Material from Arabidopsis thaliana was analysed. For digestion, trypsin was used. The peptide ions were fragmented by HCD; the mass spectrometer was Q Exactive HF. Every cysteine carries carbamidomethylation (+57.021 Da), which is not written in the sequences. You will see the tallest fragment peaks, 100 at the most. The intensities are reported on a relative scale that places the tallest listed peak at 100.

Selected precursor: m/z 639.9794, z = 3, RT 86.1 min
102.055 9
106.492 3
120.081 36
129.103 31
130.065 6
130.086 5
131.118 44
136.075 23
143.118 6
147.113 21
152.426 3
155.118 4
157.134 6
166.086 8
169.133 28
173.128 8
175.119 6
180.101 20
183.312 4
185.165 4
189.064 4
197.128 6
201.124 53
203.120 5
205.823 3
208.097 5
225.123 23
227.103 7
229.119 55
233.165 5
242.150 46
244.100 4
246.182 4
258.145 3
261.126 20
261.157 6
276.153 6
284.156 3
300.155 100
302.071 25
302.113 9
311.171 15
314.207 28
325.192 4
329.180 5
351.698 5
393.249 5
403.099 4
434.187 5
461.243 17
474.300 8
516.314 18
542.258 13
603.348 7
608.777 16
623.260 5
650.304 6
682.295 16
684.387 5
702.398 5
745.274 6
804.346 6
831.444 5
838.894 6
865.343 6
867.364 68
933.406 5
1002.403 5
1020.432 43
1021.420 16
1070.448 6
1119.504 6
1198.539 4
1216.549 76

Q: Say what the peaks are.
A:
* 147.113 = y1
* 276.153 = y2
* 542.258 = y4
* 804.346 = y6
* 933.406 = y7
* 1020.432 = y8
* 1119.504 = y9
* 1216.549 = y10
* 608.777 = y10²⁺
* 682.295 = y11²⁺
* 838.894 = y14²⁺
* 242.150 = b2
* 329.180 = b3
* 702.398 = b6
* 129.103 = y1-H2O
* 130.086 = y1-NH3
* 258.145 = y2-H2O
* 1002.403 = y8-H2O
* 1198.539 = y10-H2O
* 225.123 = b2-NH3
* 311.171 = b3-H2O
* 684.387 = b6-H2O
* 314.207 = internal SIL
* 461.243 = internal SILM(ox)
* 102.055 = Imm-E
* 120.081 = Imm-F

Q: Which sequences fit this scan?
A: LQSILM(ox)PVSEFDHEEK [very strong, 99%]

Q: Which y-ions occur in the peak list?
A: y1, y2, y4, y6, y7, y8, y9, y10, y11 and y14.